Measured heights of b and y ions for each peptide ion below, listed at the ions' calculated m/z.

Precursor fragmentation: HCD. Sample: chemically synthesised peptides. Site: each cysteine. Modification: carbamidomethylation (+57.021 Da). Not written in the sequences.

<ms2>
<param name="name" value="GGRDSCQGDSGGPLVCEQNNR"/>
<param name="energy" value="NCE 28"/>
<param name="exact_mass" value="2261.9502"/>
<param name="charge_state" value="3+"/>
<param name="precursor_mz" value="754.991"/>
<mz_array>175.119 271.151 289.162 386.178 403.205 410.672 460.206 467.178 473.210 531.263 539.204 565.275 567.715 593.785 616.241 633.241 660.306 672.784 722.318 761.299 802.333 818.321 820.337 919.405 933.348 1020.380 1032.489 1077.401 1129.542 1134.423 1186.563 1243.585 1330.617 1344.560 1443.628 1502.665</mz_array>
<intensity_array>3 1 4 3 7 9 5 4 2 13 1 28 7 6 6 5 21 11 4 10 4 5 100 47 17 6 10 11 18 37 4 6 3 7 4 1</intensity_array>
<ion>"y1" "b3" "y2" "b4" "y3" "y6++" "y7++" "b9++" "b5" "y4" "b11++" "y9++" "b12++" "y10++" "b13++" "b6" "y5" "b14++" "b15++" "b7" "b16++" "b8" "y6" "y7" "b9" "b10" "y8" "b11" "y9" "b12" "y10" "y11" "y12" "b14" "b15" "y14"</ion>
</ms2>

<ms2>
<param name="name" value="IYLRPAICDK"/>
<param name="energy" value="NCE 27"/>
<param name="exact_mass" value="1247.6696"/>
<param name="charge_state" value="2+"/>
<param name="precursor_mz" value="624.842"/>
<mz_array>147.113 262.140 277.155 357.719 390.239 422.170 430.226 486.768 494.276 535.254 546.340 551.789 568.300 606.292 703.344 714.430 827.514 859.445 972.530 987.544 1102.571 1135.593</mz_array>
<intensity_array>69 66 59 4 17 83 3 23 4 34 52 6 54 44 48 25 100 22 54 63 93 26</intensity_array>
<ion>"y1" "y2" "b2" "b6++" "b3" "y3" "y7++" "y8++" "b8++" "y4" "b4" "b9++" "y9++" "y5" "y6" "b6" "b7" "y7" "y8" "b8" "b9" "y9"</ion>
</ms2>

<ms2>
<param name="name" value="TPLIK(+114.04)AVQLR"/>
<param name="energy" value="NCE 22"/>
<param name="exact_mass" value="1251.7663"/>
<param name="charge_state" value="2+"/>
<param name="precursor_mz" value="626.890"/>
<mz_array>175.119 199.108 288.203 312.192 414.756 416.262 425.276 471.298 515.330 527.840 576.367 586.367 667.414 738.451 828.505 837.519 941.589 965.578 1054.673 1078.662</mz_array>
<intensity_array>20 15 19 46 5 34 44 19 27 98 61 57 37 21 100 30 41 16 22 18</intensity_array>
<ion>"y1" "b2" "y2" "b3" "y6++" "y3" "b4" "y7++" "y4" "y8++" "y9++" "y5" "b5" "b6" "y6" "b7" "y7" "b8" "y8" "b9"</ion>
</ms2>

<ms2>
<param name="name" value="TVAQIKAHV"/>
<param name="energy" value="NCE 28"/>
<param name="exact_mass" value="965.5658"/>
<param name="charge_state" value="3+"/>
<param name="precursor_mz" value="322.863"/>
<mz_array>118.086 201.123 255.145 284.184 326.182 348.214 383.732 433.266 454.277 567.361 695.420 766.457</mz_array>
<intensity_array>15 68 62 6 39 16 100 18 55 96 17 17</intensity_array>
<ion>"y1" "b2" "y2" "y5++" "y3" "y6++" "y7++" "y8++" "y4" "y5" "y6" "y7"</ion>
</ms2>

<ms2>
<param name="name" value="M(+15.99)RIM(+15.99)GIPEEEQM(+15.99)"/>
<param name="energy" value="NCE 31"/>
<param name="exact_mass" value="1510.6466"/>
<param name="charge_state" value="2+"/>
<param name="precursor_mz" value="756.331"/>
<mz_array>166.053 294.112 304.144 417.228 423.154 545.257 552.197 564.263 609.778 621.285 734.369 778.292 960.464 1089.507 1218.549 1346.608</mz_array>
<intensity_array>32 19 2 1 3 1 3 5 2 5 100 52 10 12 16 7</intensity_array>
<ion>"y1" "y2" "b2" "b3" "y3" "b9++" "y4" "b4" "b10++" "b5" "b6" "y6" "b8" "b9" "b10" "b11"</ion>
</ms2>

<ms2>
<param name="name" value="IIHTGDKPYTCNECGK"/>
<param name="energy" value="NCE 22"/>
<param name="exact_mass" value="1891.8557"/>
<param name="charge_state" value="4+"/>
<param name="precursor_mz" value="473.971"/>
<mz_array>147.113 204.134 227.175 304.129 364.165 364.234 376.201 384.144 429.545 467.559 493.208 510.573 513.274 556.236 563.798 582.924 593.931 607.250 637.330 643.814 686.287 700.835 714.798 765.322 767.281</mz_array>
<intensity_array>6 13 6 6 61 10 13 6 10 16 39 10 10 23 35 10 100 52 3 32 3 23 3 19 10</intensity_array>
<ion>"y1" "y2" "b2" "y5++" "y3" "b3" "b10+++" "y6++" "b11+++" "b12+++" "y4" "b13+++" "b9++" "y14+++" "b10++" "b15+++" "y15+++" "y5" "b6" "b11++" "y11++" "b12++" "y12++" "y13++" "y6"</ion>
</ms2>

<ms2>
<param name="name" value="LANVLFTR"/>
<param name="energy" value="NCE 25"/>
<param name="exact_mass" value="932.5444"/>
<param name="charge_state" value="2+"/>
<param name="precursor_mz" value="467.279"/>
<mz_array>175.119 185.128 276.167 299.171 375.219 398.240 423.235 511.324 536.319 635.388 749.430 820.468</mz_array>
<intensity_array>3 42 7 35 4 16 43 4 97 29 100 33</intensity_array>
<ion>"y1" "b2" "y2" "b3" "y6++" "b4" "y3" "b5" "y4" "y5" "y6" "y7"</ion>
</ms2>

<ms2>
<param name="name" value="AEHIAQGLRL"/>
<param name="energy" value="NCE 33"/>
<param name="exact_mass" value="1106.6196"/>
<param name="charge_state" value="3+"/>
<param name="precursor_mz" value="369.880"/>
<mz_array>288.203 338.146 401.287 451.230 458.309 522.267 586.367 657.404 770.488</mz_array>
<intensity_array>31 100 13 34 83 16 17 16 8</intensity_array>
<ion>"y2" "b3" "y3" "b4" "y4" "b5" "y5" "y6" "y7"</ion>
</ms2>

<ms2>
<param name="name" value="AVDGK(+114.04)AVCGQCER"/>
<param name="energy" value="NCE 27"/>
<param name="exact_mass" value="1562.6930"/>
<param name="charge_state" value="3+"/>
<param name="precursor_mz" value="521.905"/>
<mz_array>171.113 175.119 286.140 304.162 378.206 405.155 454.689 464.192 490.208 585.299 592.251 611.277 639.788 649.272 656.336 697.301 746.835 755.405 809.303 908.371 979.408</mz_array>
<intensity_array>35 5 5 4 1 15 3 17 2 25 8 12 24 46 7 100 5 6 69 29 36</intensity_array>
<ion>"b2" "y1" "b3" "y2" "b7++" "y6++" "y7++" "y3" "y8++" "b5" "y4" "y9++" "y10++" "y5" "b6" "y11++" "y12++" "b7" "y6" "y7" "y8"</ion>
</ms2>

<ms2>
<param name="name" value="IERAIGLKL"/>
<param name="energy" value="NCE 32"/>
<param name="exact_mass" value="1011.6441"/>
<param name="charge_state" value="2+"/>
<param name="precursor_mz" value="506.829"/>
<mz_array>132.102 243.134 260.197 385.766 399.235 430.302 441.282 450.287 470.272 583.356 640.378 753.462 881.557 899.567</mz_array>
<intensity_array>10 2 20 1 4 2 3 29 3 10 35 100 8 5</intensity_array>
<ion>"y1" "b2" "y2" "y7++" "b3" "y4" "b8++" "y8++" "b4" "b5" "b6" "b7" "b8" "y8"</ion>
</ms2>

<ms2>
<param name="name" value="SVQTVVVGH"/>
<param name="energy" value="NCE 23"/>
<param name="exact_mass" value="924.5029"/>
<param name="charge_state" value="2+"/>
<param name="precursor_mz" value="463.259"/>
<mz_array>156.077 187.108 213.098 255.655 312.167 315.166 370.208 411.235 416.214 419.743 510.303 515.282 611.351 739.410 770.441</mz_array>
<intensity_array>29 59 29 2 27 28 65 61 12 5 35 4 90 100 3</intensity_array>
<ion>"y1" "b2" "y2" "y5++" "y3" "b3" "y7++" "y4" "b4" "y8++" "y5" "b5" "y6" "y7" "b8"</ion>
</ms2>

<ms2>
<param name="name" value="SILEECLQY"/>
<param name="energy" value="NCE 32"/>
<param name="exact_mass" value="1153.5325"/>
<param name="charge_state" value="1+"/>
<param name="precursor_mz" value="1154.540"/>
<mz_array>182.081 201.123 310.140 314.207 443.250 572.293 732.323 845.407 973.466</mz_array>
<intensity_array>4 100 36 85 77 44 21 5 1</intensity_array>
<ion>"y1" "b2" "y2" "b3" "b4" "b5" "b6" "b7" "b8"</ion>
</ms2>

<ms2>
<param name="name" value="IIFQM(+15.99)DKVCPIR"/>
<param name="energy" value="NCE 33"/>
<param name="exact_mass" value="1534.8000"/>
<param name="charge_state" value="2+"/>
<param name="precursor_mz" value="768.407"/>
<mz_array>175.119 227.175 374.244 385.256 502.302 517.760 545.286 581.789 644.355 655.323 711.865 772.450 887.477 991.528 1034.512 1162.571 1309.639</mz_array>
<intensity_array>28 62 9 34 6 18 52 14 37 100 27 41 42 5 23 16 27</intensity_array>
<ion>"y1" "b2" "b3" "y3" "b4" "y8++" "y4" "y9++" "y5" "y10++" "y11++" "y6" "y7" "b8" "y8" "y9" "y10"</ion>
</ms2>

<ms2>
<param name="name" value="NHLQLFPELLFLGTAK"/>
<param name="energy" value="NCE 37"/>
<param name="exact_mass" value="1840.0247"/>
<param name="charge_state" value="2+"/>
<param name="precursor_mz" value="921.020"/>
<mz_array>147.113 218.150 252.109 319.198 365.193 376.219 489.303 493.252 546.795 606.336 618.355 636.372 749.456 753.404 862.540 979.500 1088.635 1092.584 1205.668 1235.703 1348.787</mz_array>
<intensity_array>6 7 100 6 43 16 14 22 2 13 2 13 5 11 3 5 11 5 2 4 2</intensity_array>
<ion>"y1" "y2" "b2" "y3" "b3" "y4" "y5" "b4" "b9++" "b5" "y11++" "y6" "y7" "b6" "y8" "b8" "y10" "b9" "b10" "y11" "y12"</ion>
</ms2>